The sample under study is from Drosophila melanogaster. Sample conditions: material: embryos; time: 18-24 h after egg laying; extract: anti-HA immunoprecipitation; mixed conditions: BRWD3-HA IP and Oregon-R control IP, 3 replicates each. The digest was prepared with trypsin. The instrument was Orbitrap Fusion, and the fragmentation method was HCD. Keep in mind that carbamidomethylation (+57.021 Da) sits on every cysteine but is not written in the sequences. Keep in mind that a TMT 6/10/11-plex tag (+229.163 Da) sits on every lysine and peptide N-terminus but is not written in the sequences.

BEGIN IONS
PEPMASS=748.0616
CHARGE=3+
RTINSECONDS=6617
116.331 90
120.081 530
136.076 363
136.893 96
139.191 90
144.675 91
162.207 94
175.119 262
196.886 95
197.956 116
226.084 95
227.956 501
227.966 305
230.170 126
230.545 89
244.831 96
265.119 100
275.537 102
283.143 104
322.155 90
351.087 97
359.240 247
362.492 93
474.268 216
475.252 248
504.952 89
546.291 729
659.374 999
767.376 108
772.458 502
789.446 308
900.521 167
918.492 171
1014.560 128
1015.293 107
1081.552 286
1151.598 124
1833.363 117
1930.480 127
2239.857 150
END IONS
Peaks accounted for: 175.119 is y1 +R, 359.240 is y3 +AL, 474.268 is y4 +D, 789.446 is y7 +TTL, 918.492 is y8 +E, 1081.552 is y9 +Y, 475.252 is b2 +NM, 546.291 is b3 +A, 659.374 is b4 +L, 772.458 is b5 +L, 900.521 is b6 +Q, 1014.560 is b7 +N, 120.081 is imm(F), 136.076 is imm(Y), 230.170 is whole tag
ID: NMALLQNFYETTLDALR (prob. 0.99)
Chemical formula: C97[13C]4H161N24[15N]O30S; Monoisotopic mass: 2241.1666 Da; Explained intensity: 63%; Bond coverage: 12 of 16; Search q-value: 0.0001; Protein: COP9 signalosome complex subunit 2 (alien, Q94899); Species: Drosophila melanogaster